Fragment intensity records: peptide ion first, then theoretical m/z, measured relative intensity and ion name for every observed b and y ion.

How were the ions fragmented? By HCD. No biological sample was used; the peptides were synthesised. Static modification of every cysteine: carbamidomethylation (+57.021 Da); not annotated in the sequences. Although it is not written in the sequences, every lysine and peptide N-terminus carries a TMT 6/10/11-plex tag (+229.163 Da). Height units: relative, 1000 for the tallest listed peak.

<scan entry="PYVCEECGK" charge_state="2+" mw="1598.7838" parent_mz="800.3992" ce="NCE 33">
<mz>327.223 376.276 433.297 490.286 589.355 593.328 722.370 749.385 851.413 878.428 1007.471 1011.444 1110.512 1167.501 1224.523 1273.575</mz>
<height>50 300 410 1000 820 610 540 240 310 300 270 740 320 100 50 120</height>
<assignment>"b1" "y1" "y2" "b2" "b3" "y3" "y4" "b4" "y5" "b5" "b6" "y6" "y7" "b7" "b8" "y8"</assignment>
</scan>

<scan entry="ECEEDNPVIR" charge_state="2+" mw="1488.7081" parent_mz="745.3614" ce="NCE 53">
<mz>175.119 288.203 359.213 387.271 484.324 519.243 598.367 648.286 777.329 892.356 1006.398</mz>
<height>1000 140 610 20 130 300 130 220 100 290 60</height>
<assignment>"y1" "y2" "b1" "y3" "y4" "b2" "y5" "b3" "b4" "b5" "b6"</assignment>
</scan>

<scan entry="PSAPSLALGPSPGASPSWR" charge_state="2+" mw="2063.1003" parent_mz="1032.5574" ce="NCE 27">
<mz>175.119 361.198 414.255 485.292 545.283 582.345 632.315 669.377 703.352 782.461 790.415 853.498 857.426 944.458 966.582 1041.511 1098.533 1207.688 1211.617 1282.654 1395.738 1432.800 1482.770 1519.832 1579.823 1650.860</mz>
<height>130 20 220 1000 150 30 70 80 20 190 30 240 150 20 360 150 320 90 100 90 20 30 20 40 220 20</height>
<assignment>"y1" "y2" "b2" "b3" "y4" "b4" "y5" "b5" "y6" "b6" "y16^2+" "b7" "y8" "y9" "b8" "y10" "y11" "b11" "y12" "y13" "y14" "b14" "y15" "b15" "y16" "y17"</assignment>
</scan>

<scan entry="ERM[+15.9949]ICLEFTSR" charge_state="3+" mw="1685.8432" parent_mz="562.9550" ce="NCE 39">
<mz>175.119 258.161 262.151 331.678 359.213 363.199 388.220 456.716 468.236 510.267 515.314 524.778 589.299 639.310 662.833 664.826 713.357 752.394 912.424 1025.508</mz>
<height>1000 551 179 38 179 282 26 26 64 897 13 51 218 718 77 26 38 449 282 115</height>
<assignment>"y1" "b2^2+" "y2" "b3^2+" "b1" "y3" "b4^2+" "y7^2+" "b5^2+" "y4" "b2" "b6^2+" "b7^2+" "y5" "b8^2+" "y10^2+" "b9^2+" "y6" "y7" "y8"</assignment>
</scan>

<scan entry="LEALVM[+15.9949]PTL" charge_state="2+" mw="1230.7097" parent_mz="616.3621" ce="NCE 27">
<mz>233.150 330.202 472.297 477.238 543.334 656.418 755.486 902.522</mz>
<height>50 760 20 100 60 210 530 1000</height>
<assignment>"y2" "y3" "b2" "y4" "b3" "b4" "b5" "b6"</assignment>
</scan>

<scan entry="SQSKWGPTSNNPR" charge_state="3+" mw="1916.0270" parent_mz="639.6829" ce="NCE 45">
<mz>175.119 272.172 317.202 386.215 445.279 500.258 532.293 538.319 566.829 587.290 709.396 766.417 785.390 842.411 1028.491</mz>
<height>1000 510 280 110 350 80 200 160 240 170 70 70 230 340 230</height>
<assignment>"y1" "y2" "b1" "y3" "b4^2+" "y4" "b3" "b5^2+" "b6^2+" "y5" "b9^2+" "b10^2+" "y7" "y8" "y9"</assignment>
</scan>